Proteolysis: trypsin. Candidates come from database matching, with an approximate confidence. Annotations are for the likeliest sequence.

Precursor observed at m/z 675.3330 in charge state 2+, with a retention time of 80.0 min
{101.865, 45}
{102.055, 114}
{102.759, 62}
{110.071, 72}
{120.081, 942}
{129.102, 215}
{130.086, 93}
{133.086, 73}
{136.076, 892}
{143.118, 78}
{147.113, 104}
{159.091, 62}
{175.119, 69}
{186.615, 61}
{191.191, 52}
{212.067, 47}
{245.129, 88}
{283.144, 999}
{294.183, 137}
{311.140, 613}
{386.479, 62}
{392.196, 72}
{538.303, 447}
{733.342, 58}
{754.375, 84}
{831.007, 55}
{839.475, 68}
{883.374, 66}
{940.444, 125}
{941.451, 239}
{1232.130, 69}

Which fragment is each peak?
147.11 -> y1 +K; 294.18 -> y2 +F; 538.30 -> y4 +PF; 754.38 -> y6 +SE; 940.44 -> y7 +W; 311.14 -> b2 +FY; 129.10 -> y1-H2O; 130.09 -> y1-NH3; 392.20 -> b3-H2O; 283.14 -> a2; 245.13 -> internal PF; 102.06 -> immonium E; 120.08 -> immonium F; 136.08 -> immonium Y; 159.09 -> immonium W

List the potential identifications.
FYVWSEPFFK 99%

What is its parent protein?
Acriflavin resistance protein (B0X41_04870, A0AB36KC38, Helicobacter pylori), residues 488 to 497 (not unique: other genes encoding it, 29).

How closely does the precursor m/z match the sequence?
Against the calculated m/z of 675.3319, the error is +1.7 ppm.

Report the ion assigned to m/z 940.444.
Peak m/z 940.444 -> y7: the last 7 residues (WSEPFFK), charge 1+.

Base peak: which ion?
m/z 283.144 is identified as a2, representing the first 2 residues (FY), charge 1+, minus CO.